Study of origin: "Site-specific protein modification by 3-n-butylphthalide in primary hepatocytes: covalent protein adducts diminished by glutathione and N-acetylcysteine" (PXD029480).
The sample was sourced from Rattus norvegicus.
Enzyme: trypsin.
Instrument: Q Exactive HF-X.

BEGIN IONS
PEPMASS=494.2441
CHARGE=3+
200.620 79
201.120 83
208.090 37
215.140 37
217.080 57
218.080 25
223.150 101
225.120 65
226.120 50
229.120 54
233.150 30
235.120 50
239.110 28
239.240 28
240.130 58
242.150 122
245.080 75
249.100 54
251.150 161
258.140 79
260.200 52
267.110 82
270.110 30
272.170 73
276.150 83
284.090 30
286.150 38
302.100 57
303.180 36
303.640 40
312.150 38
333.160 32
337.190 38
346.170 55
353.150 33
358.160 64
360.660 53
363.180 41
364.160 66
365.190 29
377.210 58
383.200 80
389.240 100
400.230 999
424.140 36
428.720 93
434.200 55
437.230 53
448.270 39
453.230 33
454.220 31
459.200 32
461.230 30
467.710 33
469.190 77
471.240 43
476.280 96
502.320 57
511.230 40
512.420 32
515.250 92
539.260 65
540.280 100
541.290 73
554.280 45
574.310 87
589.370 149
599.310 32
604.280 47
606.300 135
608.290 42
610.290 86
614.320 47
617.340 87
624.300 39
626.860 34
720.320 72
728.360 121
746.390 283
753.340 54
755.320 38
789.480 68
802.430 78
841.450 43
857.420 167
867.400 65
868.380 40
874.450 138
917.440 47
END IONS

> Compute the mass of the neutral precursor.
First m/z − 1.00728, then × 3: 1479.710 Da.

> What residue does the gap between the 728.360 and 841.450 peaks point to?
The two peaks differ by 113.090; this matches leucine or isoleucine (L/I), residue mass 113.084.

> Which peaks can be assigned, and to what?
303.180 = y2+ +QR | 400.230 = y3+ +P | 200.620 = y3++ | 515.250 = y4+ +D | 614.320 = y5+ +V | 728.360 = y6+ +N | 841.450 = y7+ +L | 554.280 = y9++ +HE | 511.230 = b4+ | 867.400 = b7+ +ELN | 434.200 = b7++ | 286.150 = y2-NH3+ | 383.200 = y3-NH3+ | 610.290 = y10-NH3++ | 346.170 = a3+ | 364.160 = internal PEH

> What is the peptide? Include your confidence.
FPEHELNVDPQR
P(correct): 0.99

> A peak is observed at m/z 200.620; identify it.
m/z 200.620 is labelled y3++, which refers to the last 3 residues (PQR), charge 2+.